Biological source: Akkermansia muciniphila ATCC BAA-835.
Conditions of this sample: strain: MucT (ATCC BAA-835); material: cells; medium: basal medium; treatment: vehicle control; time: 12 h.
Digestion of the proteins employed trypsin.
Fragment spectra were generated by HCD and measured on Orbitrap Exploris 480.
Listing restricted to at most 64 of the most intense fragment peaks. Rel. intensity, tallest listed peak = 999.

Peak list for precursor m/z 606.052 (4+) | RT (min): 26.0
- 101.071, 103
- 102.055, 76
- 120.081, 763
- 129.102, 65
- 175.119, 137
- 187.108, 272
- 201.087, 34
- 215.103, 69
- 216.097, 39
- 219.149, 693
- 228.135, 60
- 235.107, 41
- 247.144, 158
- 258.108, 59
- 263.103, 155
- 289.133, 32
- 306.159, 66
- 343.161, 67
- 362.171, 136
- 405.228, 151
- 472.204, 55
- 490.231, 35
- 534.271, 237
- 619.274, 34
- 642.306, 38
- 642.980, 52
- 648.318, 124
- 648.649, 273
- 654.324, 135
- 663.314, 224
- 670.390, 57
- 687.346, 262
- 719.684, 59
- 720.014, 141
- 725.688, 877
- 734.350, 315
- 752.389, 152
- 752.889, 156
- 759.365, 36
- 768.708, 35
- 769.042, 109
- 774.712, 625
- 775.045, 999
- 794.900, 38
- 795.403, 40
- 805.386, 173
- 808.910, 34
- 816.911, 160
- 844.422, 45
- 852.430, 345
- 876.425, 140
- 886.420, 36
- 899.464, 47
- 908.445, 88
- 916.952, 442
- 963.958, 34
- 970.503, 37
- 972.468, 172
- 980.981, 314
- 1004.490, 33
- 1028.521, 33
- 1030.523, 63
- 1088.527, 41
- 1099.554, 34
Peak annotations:
ion	m/z
y1 +R	175.119
y2 +M	306.159
y3 +V	405.228
y4 +E	534.271
y5 +E	663.314
y6 +A	734.350
y7 +A	805.386
y8 +A	876.425
y9 +Q	1004.490
y13^2	752.389
y14^2 +E	816.911
y15^2 +A	852.430
y16^2 +E	916.952
y17^2 +Q	980.981
y17^3	654.324
y18^2 +V	1030.523
y18^3	687.346
y19^3 +D	725.688
y20^3 +F	774.712
b2 +VF	247.144
b3 +D	362.171
b14^2	808.910
b15^2 +A	844.422
y2-NH3	289.133
y16-NH3^2	908.445
y17-NH3^2	972.468
a2	219.149
int(DV-CO)	187.108
int(EA)	201.087
int(DV)	215.103
int(QS)	216.097
int(VQ)	228.135
int(FD-CO)	235.107
int(QE)	258.108
int(FD)	263.103
int(DVQ)	343.161
int(DVQE)	472.204
int(FDVQ)	490.231
imm(Q)	101.071
imm(E)	102.055
imm(F)	120.081
y13^2 M+1	752.889
y20^3 M+1	775.045
Proposed sequence: VFDVQEAEKRQSQAAAEEVMR
Estimated confidence: 99%
Mods: none; Matched intensity: 87%; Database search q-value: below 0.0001